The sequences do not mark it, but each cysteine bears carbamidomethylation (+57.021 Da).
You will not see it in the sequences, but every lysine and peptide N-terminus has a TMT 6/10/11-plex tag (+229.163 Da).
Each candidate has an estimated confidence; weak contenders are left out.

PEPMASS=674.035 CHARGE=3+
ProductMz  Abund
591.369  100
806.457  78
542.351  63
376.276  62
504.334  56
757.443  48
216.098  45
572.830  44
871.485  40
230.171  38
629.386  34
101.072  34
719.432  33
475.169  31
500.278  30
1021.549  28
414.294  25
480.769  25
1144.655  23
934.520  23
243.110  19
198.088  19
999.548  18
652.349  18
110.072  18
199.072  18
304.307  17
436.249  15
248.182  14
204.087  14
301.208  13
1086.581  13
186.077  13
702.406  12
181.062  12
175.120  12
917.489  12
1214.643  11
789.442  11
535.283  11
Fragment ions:
m/z 101.072: Imm-Q
m/z 198.088: internal-QS-H2O
m/z 216.098: internal-QS
m/z 230.171: cleaved tag
m/z 243.110: internal-QN
m/z 301.208: b1
m/z 376.276: y1
m/z 414.294: b2
m/z 504.334: y2
m/z 542.351: b3
m/z 591.369: y3
m/z 629.386: b4
m/z 702.406: y4-NH3
m/z 719.432: y4
m/z 757.443: b5
m/z 789.442: y5-NH3
m/z 806.457: y5
m/z 871.485: b6
m/z 917.489: y6-NH3
m/z 934.520: y6
m/z 999.548: b7
m/z 1021.549: y7
m/z 1086.581: b8
m/z 1214.643: b9
Putative peptide: ALQSQNQSQSQSQK
Reliability: firm, 99%
Modifications: only the fixed ones; Calculated mass: 2019.0751 Da; Share of listed intensity explained: 73%; Bond coverage: 13 of 13; Observed mass: 2019.083 Da

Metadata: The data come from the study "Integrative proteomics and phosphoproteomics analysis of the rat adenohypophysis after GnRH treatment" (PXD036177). Organism: Rattus norvegicus. The study asks how gonadotropin-releasing hormone (GnRH) stimulation changes protein abundance and protein phosphorylation in the rat adenohypophysis, in relation to FSH synthesis and secretion. Male rats received a GnRH analog (gonadorelin) or served as negative controls, three pooled replicates per group. Samples were TMT-labelled, combined, fractionated by high-pH HPLC and analysed for the proteome and an IMAC-enriched phosphoproteome. Sample conditions: material: adenohypophysis; multiplexed conditions: negative control and GnRH (gonadorelin) treated. For digestion, trypsin was used. Spectra were recorded on Q Exactive HF using HCD fragmentation.